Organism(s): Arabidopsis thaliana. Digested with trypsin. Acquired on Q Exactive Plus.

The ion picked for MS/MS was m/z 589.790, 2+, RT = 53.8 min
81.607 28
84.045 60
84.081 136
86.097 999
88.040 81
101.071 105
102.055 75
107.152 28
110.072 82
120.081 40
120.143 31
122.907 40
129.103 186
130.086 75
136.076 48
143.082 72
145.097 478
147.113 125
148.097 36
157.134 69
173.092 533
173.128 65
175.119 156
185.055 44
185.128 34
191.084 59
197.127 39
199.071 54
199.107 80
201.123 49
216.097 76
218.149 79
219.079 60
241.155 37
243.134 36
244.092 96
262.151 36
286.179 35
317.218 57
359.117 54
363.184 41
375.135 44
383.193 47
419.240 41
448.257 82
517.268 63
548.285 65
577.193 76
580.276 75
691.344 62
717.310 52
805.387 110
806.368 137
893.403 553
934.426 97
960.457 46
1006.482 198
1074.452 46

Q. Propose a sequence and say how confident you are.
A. TAISDNEMVAK, confident

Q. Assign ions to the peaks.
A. {"imm L/I": 86.097, "y_8": 893.403, "b_2": 173.092, "a_2": 145.097, "y_9": 1006.482, "y_1-18": 129.103, "y_7": 806.368, "imm K-17": 84.081, "y_1": 147.113, "internal-NE": 244.092, "y_4": 448.257, "imm D": 88.040, "y_2": 218.149, "internal-NE-28": 216.097, "y_1-17": 130.086, "imm E": 102.055, "internal-AI-28": 157.134, "y_6": 691.344, "imm E-18": 84.045, "y_3": 317.218, "internal-DNE": 359.117, "y_2-17": 201.123, "internal-NEM": 375.135, "b_3": 286.179, "internal-AI": 185.128}